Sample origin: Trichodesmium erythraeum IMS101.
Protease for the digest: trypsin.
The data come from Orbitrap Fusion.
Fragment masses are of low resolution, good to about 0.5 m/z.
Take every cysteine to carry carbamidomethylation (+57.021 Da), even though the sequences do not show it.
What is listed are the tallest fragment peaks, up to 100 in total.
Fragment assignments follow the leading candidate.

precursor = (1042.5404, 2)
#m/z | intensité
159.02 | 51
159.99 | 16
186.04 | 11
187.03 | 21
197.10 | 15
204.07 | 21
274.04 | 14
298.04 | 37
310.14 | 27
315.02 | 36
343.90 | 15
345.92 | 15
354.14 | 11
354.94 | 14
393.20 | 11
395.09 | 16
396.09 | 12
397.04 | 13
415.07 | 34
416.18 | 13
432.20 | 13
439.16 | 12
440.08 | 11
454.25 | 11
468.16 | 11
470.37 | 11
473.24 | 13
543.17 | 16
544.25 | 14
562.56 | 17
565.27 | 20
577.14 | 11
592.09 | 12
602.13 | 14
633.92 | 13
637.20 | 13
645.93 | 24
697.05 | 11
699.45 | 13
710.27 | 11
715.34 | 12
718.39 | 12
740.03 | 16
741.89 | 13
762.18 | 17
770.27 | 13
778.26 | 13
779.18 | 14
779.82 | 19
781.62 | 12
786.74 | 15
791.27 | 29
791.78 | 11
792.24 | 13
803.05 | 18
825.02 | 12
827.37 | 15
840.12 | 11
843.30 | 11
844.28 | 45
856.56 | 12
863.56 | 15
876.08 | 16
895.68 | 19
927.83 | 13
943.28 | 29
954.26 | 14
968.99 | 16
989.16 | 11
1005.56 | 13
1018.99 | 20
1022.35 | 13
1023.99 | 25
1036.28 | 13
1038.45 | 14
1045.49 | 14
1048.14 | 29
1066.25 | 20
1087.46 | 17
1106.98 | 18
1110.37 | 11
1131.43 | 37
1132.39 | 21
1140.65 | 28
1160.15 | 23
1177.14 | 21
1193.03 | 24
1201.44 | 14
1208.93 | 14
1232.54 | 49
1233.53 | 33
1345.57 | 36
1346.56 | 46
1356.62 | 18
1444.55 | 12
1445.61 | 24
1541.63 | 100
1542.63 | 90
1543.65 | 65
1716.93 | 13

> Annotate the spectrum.
159.02 -> immonium W | 274.04 -> y2 | 397.04 -> b3-18 | 415.07 -> b3 | 473.24 -> y4 | 543.17 -> b4 | 602.13 -> y5 | 844.28 -> y7 | 943.28 -> y8 | 1022.35 -> b9-18 | 1131.43 -> y10 | 1132.39 -> y10 isotope | 1232.54 -> y11 | 1233.53 -> y11 isotope | 1345.57 -> y12 | 1444.55 -> y13 | 1541.63 -> y14 | 1542.63 -> y14 isotope

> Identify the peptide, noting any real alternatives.
#1 LDWQPVLTSTVQNEQAVR, probability 99%

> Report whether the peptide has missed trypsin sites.
None.

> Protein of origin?
Cell wall hydrolase/autolysin (Tery_4034, Q10XH3), residues 392 to 409.